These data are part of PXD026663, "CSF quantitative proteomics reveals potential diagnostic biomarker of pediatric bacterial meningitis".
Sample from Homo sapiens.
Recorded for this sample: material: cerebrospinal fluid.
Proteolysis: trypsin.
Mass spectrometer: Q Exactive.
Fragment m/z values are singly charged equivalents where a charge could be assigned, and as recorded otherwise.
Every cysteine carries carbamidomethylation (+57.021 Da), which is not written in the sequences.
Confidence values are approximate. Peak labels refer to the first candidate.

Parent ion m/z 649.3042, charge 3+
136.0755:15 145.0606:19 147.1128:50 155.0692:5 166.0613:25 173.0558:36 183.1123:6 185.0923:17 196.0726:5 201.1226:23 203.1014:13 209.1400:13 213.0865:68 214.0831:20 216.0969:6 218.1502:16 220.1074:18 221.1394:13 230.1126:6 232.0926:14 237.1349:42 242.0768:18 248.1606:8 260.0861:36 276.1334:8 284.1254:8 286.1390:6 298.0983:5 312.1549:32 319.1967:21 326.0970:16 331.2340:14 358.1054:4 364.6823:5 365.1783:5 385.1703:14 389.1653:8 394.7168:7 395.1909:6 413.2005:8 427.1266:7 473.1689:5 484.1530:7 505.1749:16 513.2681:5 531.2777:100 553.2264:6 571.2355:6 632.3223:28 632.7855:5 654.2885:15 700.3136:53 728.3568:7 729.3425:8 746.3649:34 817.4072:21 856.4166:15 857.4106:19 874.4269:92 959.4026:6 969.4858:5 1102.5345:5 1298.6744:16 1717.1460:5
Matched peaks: 147.1128 = y1 +K; 248.1606 = y2 +T; 319.1967 = y3 +A; 531.2777 = y5 +PD; 632.3223 = y6 +T; 746.3649 = y7 +N; 817.4072 = y8 +A; 874.4269 = y9 +G; 1102.5345 = y11 +DI; 173.0558 = b2 +DG; 260.0861 = b3 +S; 571.2355 = b6 +PDV; 959.4026 = b10; 513.2681 = y5-H2O; 728.3568 = y7-H2O; 729.3425 = y7-NH3; 364.6823 = y7-H2O²⁺; 365.1783 = y7-NH3²⁺; 856.4166 = y9-H2O; 857.4106 = y9-NH3; 969.4858 = y10-H2O; 242.0768 = b3-H2O; 553.2264 = b6-H2O; 145.0606 = a2; 232.0926 = a3; 183.1123 = int(VT-H2O); 185.0923 = int(SP); 201.1226 = int(VT); 203.1014 = int(TT); 213.0865 = int(PD); 216.0969 = int(NT); 284.1254 = int(PDA); 286.1390 = int(DIG); 312.1549 = int(PDV); 385.1703 = int(TPDA); 389.1653 = int(TTAD); 413.2005 = int(PDVT)
Rank 1: DGSPDVTTADIGANTPDATK, 0.99
Mods: none
Molecular formula: C79H128N22O35
Monoisotopic mass: 1944.8912 Da
Share of listed intensity explained: 68%
Bonds covered: 13 of 19
Organism: Homo sapiens
Observed mass: 1944.891 Da
Stretches of unproven order: D1-G2, P4-V6, T7-A9, P16-D17